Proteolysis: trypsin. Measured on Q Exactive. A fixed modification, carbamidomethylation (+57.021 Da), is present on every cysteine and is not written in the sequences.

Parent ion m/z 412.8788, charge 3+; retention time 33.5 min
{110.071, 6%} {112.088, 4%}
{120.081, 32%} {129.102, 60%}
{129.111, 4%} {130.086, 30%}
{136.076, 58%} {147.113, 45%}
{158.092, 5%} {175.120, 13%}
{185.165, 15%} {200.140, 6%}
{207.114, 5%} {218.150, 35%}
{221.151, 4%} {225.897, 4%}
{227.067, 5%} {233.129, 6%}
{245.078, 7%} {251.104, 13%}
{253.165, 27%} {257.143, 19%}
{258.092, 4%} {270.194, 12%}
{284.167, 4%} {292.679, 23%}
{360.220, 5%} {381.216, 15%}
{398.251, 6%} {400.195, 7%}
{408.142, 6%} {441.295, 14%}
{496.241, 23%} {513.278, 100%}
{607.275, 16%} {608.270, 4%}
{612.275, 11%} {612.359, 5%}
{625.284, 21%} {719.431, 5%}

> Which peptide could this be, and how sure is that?
LRQDVEDYAK [99%]

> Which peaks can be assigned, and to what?
* 112.088 = imm R-NH3
* 129.102 = y1-H2O
* 130.086 = y1-NH3
* 136.076 = imm Y
* 147.113 = y1
* 200.140 = y2-H2O
* 218.150 = y2
* 227.067 = int. ED-H2O
* 245.078 = int. ED
* 253.165 = b2-NH3
* 257.143 = b4^2+
* 270.194 = b2
* 381.216 = y3
* 398.251 = b3
* 400.195 = int. RQD
* 408.142 = int. EDY
* 496.241 = y4
* 513.278 = b4
* 607.275 = y5-H2O
* 625.284 = y5

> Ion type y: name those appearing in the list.
y1, y2, y3, y4 and y5.